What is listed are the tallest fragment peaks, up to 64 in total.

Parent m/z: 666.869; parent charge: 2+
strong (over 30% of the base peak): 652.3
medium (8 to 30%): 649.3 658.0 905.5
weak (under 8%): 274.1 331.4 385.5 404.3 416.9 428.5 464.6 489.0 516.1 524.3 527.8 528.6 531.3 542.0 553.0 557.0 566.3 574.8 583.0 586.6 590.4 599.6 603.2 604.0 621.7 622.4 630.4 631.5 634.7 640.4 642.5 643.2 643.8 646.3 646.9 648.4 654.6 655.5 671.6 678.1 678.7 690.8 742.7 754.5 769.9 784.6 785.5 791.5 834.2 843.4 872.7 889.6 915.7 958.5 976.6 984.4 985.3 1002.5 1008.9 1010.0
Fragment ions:
m/z 331.4: y3
m/z 531.3: y5
m/z 574.8: y11^2+
m/z 631.5: y12^2+
m/z 658.0: prec-H2O^2+
m/z 785.5: b8-NH3
m/z 791.5: y7
m/z 905.5: y8
m/z 976.6: y9
m/z 1002.5: b10
Possible sequences:
1. AITAANIM[+15.9949]SIGVR (0.99)
Mods: oxidation on M8 | Formula: C56H101N17O18S | Theoretical neutral mass: 1331.7231 Da | Matched intensity: 22% | Cleavages seen: 7 of 12 | Precursor neutral mass: 1331.723 Da | Stretches of unproven order: T3-A4, I7-M8, S9-I10, G11-R13

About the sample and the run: The sample under study is from Verticillium longisporum. Conditions of this sample: strain: Vl43; material: culture supernatant (exoproteome); medium: simulated xylem medium; time: 4 days in test medium after 4 days pre-culture. Protease: trypsin. Acquisition details: instrument LTQ Orbitrap Velos, fragmentation CID. Expect fragment mass errors of up to 0.5 m/z.